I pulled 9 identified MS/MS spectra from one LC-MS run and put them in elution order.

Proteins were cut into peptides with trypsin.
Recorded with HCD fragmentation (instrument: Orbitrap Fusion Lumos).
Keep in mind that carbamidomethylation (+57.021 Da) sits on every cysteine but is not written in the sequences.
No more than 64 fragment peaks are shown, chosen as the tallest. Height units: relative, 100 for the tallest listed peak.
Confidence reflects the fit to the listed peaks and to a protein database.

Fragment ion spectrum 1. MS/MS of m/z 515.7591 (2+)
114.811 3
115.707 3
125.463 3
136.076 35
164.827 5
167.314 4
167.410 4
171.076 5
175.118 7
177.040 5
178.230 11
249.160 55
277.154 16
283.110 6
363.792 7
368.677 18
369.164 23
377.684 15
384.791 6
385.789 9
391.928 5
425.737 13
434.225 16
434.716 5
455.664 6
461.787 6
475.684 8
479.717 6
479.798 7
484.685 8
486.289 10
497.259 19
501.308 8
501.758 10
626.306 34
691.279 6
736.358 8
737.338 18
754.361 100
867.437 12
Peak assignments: 754.36 -> y6 | 249.16 -> a2 | 136.08 -> Imm-Y | 626.31 -> y5 | 369.16 -> y6-NH3++ | 497.26 -> y4 | 737.34 -> y6-NH3 | 368.68 -> y6-H2O++ | 434.23 -> y7++ | 277.15 -> b2 | 377.68 -> y6++ | 867.44 -> y7 | 736.36 -> y6-H2O | 175.12 -> y1
What it could be:
1. YLQEQGHR (confidence 99%)

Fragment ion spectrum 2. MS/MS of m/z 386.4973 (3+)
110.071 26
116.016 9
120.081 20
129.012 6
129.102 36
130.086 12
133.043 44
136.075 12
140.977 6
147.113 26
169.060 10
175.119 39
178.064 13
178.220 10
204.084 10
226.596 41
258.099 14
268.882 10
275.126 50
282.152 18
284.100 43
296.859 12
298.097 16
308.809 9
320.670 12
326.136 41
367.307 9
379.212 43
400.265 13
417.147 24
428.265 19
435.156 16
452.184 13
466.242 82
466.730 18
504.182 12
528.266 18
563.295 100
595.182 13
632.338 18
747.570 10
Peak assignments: 563.30 -> y5 | 466.24 -> y4 | 275.13 -> b2 | 133.04 -> Imm-C(cam) | 379.21 -> y3 | 175.12 -> y1 | 110.07 -> Imm-H | 417.15 -> b3-H2O | 120.08 -> Imm-F | 282.15 -> y5++ | 298.10 -> b4++ | 435.16 -> b3 | 595.18 -> b4
What it could be:
1. HHCCPSGFR (confidence 99%)

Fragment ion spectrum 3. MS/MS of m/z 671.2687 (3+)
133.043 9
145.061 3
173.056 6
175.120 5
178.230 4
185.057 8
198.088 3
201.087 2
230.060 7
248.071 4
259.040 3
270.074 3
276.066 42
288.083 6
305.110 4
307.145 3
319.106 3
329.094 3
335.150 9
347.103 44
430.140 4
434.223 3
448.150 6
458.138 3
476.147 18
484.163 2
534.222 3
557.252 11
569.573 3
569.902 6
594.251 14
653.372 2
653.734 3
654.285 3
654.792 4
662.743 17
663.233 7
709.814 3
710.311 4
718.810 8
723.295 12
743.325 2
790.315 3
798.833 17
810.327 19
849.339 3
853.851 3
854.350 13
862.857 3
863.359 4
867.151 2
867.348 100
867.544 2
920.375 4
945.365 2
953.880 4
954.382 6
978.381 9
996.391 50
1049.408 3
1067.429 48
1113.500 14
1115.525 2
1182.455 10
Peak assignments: 798.83 -> y13++ | 1113.50 -> y9 | 854.35 -> y14-NH3++ | 557.25 -> y9++ | 133.04 -> Imm-C(cam) | 718.81 -> y12++ | 288.08 -> b3 | 173.06 -> b2 | 863.36 -> y14++ 13C | 920.38 -> y15++ | 710.31 -> y12-NH3++ | 654.79 -> y11++ 13C | 853.85 -> y14-H2O++ | 307.15 -> y2 | 790.32 -> y13-NH3++ | 862.86 -> y14++ | 145.06 -> a2 | 270.07 -> b3-H2O | 709.81 -> y12-H2O++ | 654.29 -> y11++ | 743.33 -> y6
What it could be:
1. DGDQCEGHPCLNQGHCK (confidence 99%)
Apparently also in the isolation window: CDAEGSECVCR, charge 2, m/z 671.75; its peaks: 175.12 -> y1 | 276.07 -> b2 | 335.15 -> y2 | 347.10 -> b3 | 434.22 -> y3 | 476.15 -> b4 | 594.25 -> y4 | 723.30 -> y5 | 810.33 -> y6 | 867.35 -> y7 | 996.39 -> y8 | 1067.43 -> y9 | 1182.46 -> y10

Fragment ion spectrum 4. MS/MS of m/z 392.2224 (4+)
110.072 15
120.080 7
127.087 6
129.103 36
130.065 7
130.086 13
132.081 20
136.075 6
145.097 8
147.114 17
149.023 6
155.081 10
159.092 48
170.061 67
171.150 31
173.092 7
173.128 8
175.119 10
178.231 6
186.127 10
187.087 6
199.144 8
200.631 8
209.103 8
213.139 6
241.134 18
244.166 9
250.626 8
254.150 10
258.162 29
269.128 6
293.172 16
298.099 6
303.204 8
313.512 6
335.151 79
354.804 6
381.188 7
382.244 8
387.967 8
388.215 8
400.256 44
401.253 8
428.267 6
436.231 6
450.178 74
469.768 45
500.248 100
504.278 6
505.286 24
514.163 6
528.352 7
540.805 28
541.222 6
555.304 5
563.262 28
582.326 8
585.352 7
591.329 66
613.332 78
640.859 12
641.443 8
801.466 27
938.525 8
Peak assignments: 591.33 -> y11++ | 159.09 -> Imm-W | 469.77 -> y8++ | 400.26 -> y4 | 129.10 -> y1-H2O | 258.16 -> a2 | 540.81 -> y10++ | 801.47 -> y7 | 505.29 -> y9++ | 147.11 -> y1 | 110.07 -> Imm-H | 130.09 -> y1-NH3 | 640.86 -> y12++ | 254.15 -> internal PGV | 388.22 -> parent-NH3++++ 13C | 582.33 -> y11-H2O++ | 382.24 -> y4-H2O | 938.53 -> y8 | 641.44 -> y6 | 200.63 -> y4++ | 303.20 -> y3 | 387.97 -> parent-NH3++++ | 528.35 -> y5 | 381.19 -> internal TAAH | 313.51 -> y8+++
What it could be:
1. WVVTAAHCIKPGVK (confidence 99%)
Apparently also in the isolation window: LRDDLLDCR, charge 3, m/z 392.53; its peaks: 175.12 -> y1 | 335.15 -> y2 | 450.18 -> y3 | 500.25 -> b4 | 563.26 -> y4 | 613.33 -> b5

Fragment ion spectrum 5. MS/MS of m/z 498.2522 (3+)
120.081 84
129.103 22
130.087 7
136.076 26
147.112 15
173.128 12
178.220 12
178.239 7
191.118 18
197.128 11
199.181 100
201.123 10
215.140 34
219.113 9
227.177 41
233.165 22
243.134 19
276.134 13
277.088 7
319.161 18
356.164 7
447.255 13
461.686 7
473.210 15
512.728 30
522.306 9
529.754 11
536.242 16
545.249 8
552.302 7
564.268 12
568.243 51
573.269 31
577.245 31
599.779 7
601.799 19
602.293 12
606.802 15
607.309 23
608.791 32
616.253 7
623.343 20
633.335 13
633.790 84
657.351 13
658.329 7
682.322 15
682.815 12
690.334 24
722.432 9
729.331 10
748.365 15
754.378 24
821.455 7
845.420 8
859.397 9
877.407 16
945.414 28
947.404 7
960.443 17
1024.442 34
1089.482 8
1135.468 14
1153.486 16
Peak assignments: 199.18 -> a2 | 633.79 -> y10++ | 568.24 -> y9-H2O++ | 227.18 -> b2 | 215.14 -> internal IE-CO | 1024.44 -> y8 | 577.25 -> y9++ | 512.73 -> y8++ | 690.33 -> y11++ | 607.31 -> b10-H2O++ | 129.10 -> y1-H2O | 243.13 -> internal IE | 319.16 -> y3 | 960.44 -> y8-CH4SO | 877.41 -> y7 | 1153.49 -> y9 | 147.11 -> y1 | 748.37 -> y6 | 1135.47 -> y9-H2O | 633.34 -> y5 | 447.26 -> y4 | 859.40 -> y7-H2O | 545.25 -> y9-CH4SO++ | 1089.48 -> y9-CH4SO | 658.33 -> y11-CH4SO++ | 277.09 -> internal EM(+15.99) | 130.09 -> y1-NH3
What it could be:
1. LLIEM(+15.99)EDWKGDK (confidence 99%)

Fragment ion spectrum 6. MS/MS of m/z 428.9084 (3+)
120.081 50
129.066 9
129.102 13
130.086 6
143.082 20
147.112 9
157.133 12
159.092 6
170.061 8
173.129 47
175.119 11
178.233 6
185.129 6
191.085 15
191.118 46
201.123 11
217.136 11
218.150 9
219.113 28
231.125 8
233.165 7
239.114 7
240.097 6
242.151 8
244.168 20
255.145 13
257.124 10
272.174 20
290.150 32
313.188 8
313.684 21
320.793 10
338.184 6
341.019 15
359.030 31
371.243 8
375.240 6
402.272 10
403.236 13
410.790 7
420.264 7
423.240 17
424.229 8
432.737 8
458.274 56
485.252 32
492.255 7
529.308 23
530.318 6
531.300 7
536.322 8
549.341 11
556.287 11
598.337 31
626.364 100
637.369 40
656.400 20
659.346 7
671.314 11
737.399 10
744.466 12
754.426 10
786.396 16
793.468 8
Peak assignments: 626.36 -> y6 | 458.27 -> y4 | 120.08 -> Imm-F | 191.12 -> a2 | 290.15 -> b3 | 598.34 -> y11-H2O++ | 219.11 -> b2 | 529.31 -> y5 | 313.68 -> y6++ | 272.17 -> y2 | 403.24 -> b4 | 255.15 -> y2-NH3 | 157.13 -> internal AL-CO | 175.12 -> y1 | 257.12 -> internal QQ | 754.43 -> y7 | 737.40 -> y7-NH3 | 242.15 -> internal LQ | 313.19 -> internal ALQ | 432.74 -> y8-H2O++ | 371.24 -> y3 | 531.30 -> b5 | 659.35 -> b6 | 375.24 -> a4 | 185.13 -> internal AL
What it could be:
1. AFALQQPASVPR (confidence 99%)

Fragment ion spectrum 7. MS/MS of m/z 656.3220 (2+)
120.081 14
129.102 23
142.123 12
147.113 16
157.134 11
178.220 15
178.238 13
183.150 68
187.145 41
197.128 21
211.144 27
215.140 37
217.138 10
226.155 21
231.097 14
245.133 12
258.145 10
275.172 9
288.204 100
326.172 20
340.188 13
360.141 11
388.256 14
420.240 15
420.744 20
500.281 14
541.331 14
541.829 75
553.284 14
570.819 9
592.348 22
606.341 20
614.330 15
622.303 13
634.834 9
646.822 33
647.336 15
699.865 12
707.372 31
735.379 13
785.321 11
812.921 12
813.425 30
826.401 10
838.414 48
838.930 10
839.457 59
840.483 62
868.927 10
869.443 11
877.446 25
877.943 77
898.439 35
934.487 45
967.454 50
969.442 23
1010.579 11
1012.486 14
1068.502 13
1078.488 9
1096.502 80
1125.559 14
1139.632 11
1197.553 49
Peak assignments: 1096.50 -> y9 | 967.45 -> y8 | 1197.55 -> y10 | 838.41 -> y7 | 187.15 -> a2 | 215.14 -> b2 | 646.82 -> parent-H2O++ | 707.37 -> y6 | 129.10 -> y1-H2O | 592.35 -> y5 | 197.13 -> b2-H2O | 326.17 -> b3-H2O | 147.11 -> y1 | 120.08 -> Imm-F | 388.26 -> y3 | 360.14 -> internal TEE | 258.15 -> y2-NH3 | 275.17 -> y2 | 1078.49 -> y9-H2O
What it could be:
1. ITEEMDGFLQK picked at isotope +1 (confidence 90%)

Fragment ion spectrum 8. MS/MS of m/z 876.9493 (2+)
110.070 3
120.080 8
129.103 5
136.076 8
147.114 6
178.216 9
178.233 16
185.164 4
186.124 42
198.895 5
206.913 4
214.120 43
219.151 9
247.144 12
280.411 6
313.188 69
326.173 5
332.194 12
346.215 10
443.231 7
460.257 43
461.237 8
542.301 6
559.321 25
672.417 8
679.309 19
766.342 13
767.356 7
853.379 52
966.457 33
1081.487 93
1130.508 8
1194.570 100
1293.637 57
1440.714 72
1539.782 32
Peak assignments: 1194.57 -> y11 | 1081.49 -> y10 | 1440.71 -> y13 | 313.19 -> b3 | 1293.64 -> y12 | 853.38 -> y8 | 214.12 -> b2 | 460.26 -> b4 | 186.12 -> a2 | 966.46 -> y9 | 1539.78 -> y14 | 559.32 -> b5 | 679.31 -> y6 | 766.34 -> y7 | 247.14 -> internal VF | 332.19 -> y3 | 346.22 -> internal VVF | 219.15 -> internal VF-CO | 120.08 -> Imm-F | 461.24 -> y4 | 672.42 -> b6 | 443.23 -> b4-NH3 | 542.30 -> b5-NH3 | 147.11 -> y1 | 129.10 -> y1-H2O
What it could be:
1. NVVFVIDISSSMEGQK (confidence 99%)

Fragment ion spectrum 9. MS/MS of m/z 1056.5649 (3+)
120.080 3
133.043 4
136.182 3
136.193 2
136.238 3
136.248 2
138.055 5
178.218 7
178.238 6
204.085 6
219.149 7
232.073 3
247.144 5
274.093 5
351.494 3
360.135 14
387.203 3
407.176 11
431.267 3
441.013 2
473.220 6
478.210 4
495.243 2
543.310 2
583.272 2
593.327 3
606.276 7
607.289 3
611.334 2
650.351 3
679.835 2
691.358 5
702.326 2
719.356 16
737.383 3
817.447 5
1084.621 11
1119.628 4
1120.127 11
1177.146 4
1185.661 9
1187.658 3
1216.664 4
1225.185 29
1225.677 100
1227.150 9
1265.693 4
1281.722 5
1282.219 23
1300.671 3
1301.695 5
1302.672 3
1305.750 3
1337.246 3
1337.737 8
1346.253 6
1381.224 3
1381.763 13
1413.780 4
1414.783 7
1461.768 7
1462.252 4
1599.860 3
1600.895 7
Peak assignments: 1225.19 -> y23++ | 719.36 -> b6 | 360.14 -> internal CAQ | 407.18 -> b3 | 1084.62 -> y10 | 1185.66 -> y11 | 1337.74 -> y25-NH3++ 13C | 606.28 -> b5 | 1414.78 -> y13 13C | 219.15 -> a2 | 473.22 -> internal CAQL | 1281.72 -> y24++ | 691.36 -> a6 | 247.14 -> b2 | 817.45 -> y7 | 1413.78 -> y13 | 1119.63 -> y21++ | 478.21 -> b4 | 133.04 -> Imm-C(cam) | 1216.66 -> y23-NH3++ | 1300.67 -> y12 | 120.08 -> Imm-F | 1599.86 -> y15 | 1337.25 -> y25-NH3++ | 431.27 -> y3 | 650.35 -> internal PNPVLE | 593.33 -> y11++ | 702.33 -> b6-NH3
What it could be:
1. FVCAQLPNPVLESISVIDTPGILSGEKQR (confidence 90%)